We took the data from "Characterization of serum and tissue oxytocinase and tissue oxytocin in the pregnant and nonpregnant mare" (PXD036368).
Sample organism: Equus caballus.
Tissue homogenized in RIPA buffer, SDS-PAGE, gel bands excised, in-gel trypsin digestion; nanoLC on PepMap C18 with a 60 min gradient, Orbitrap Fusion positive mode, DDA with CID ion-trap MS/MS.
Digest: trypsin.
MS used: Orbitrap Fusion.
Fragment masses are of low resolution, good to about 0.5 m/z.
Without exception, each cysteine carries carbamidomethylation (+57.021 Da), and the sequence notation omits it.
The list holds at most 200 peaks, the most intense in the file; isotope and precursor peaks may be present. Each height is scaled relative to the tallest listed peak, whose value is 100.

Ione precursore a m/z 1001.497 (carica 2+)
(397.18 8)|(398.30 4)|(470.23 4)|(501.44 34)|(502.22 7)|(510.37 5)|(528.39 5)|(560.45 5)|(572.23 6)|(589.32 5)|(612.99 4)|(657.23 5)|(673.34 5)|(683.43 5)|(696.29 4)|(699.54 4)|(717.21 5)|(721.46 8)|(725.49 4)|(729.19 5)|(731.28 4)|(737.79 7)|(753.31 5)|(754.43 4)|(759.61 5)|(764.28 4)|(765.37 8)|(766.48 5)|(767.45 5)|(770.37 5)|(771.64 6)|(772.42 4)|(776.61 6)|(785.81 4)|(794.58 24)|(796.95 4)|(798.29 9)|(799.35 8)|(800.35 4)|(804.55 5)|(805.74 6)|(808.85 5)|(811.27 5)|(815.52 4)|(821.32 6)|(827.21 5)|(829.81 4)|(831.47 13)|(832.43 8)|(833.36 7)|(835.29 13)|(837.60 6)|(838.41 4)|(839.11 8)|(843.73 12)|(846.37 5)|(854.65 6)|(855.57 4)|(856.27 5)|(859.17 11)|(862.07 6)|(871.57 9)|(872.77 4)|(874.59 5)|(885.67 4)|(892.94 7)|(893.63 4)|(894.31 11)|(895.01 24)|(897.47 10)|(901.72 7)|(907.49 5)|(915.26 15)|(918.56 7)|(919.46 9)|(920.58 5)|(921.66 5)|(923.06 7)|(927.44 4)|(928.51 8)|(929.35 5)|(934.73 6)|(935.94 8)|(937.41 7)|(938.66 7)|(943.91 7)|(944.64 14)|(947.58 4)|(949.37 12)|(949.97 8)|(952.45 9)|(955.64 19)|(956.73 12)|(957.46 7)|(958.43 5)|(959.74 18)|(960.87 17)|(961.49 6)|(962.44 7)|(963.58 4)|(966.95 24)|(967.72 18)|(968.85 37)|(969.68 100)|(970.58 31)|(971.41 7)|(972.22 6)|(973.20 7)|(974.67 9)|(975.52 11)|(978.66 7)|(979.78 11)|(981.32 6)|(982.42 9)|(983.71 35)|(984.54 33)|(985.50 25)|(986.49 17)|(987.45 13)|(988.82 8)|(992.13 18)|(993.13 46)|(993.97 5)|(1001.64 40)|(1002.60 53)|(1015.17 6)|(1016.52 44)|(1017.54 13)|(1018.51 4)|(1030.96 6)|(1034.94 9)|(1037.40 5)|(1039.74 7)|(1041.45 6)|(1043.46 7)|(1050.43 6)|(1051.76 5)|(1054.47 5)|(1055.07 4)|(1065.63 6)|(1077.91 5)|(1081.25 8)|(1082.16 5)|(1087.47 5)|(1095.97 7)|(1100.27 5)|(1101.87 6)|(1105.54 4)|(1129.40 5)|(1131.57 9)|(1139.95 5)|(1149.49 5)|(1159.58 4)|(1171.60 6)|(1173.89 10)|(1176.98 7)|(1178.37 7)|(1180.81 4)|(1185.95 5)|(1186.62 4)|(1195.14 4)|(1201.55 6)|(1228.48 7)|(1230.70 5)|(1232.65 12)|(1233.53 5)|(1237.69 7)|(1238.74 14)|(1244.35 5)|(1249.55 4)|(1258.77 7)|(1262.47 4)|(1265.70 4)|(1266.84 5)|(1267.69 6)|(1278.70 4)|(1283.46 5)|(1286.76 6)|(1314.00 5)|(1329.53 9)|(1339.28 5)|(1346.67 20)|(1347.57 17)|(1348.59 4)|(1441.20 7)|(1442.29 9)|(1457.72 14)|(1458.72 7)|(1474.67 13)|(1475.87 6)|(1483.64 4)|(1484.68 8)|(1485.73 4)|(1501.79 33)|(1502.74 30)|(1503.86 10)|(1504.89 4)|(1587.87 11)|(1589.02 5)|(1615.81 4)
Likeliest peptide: DVTVLQNTDGKNSEPWAK
Confidence: 99%
Formula: C86H136N24O31
Theoretical neutral mass: 2000.9803 Da
Matched intensity: 20%
Cleavages seen: 9 of 17
Source protein: Lactotransferrin (LTF, O77811)
Stretches of unproven order: D1-V4, N12-E14, P15-K18
Ions assigned:
m/z 1016.52: y9
m/z 501.44: y4
m/z 1501.79: b14
m/z 1502.74: b14 M+1
m/z 794.58: y14²⁺
m/z 1346.67: y12
m/z 1347.57: y12 M+1
m/z 1457.72: y13-NH3
m/z 1474.67: y13
m/z 831.47: y7
m/z 1017.54: y9 M+1
m/z 1232.65: y11
m/z 1587.87: y14
m/z 1131.57: y10
m/z 871.57: b8
m/z 397.18: b4-H2O
m/z 832.43: y7 M+1
m/z 1043.46: b10
m/z 1458.72: y13-NH3 M+1
m/z 1267.69: b12-H2O
m/z 1171.60: b11
m/z 1475.87: y13 M+1
m/z 770.37: b7
m/z 528.39: b5
m/z 1589.02: y14 M+1
m/z 510.37: b5-H2O
m/z 1233.53: y11 M+1
m/z 872.77: b8 M+1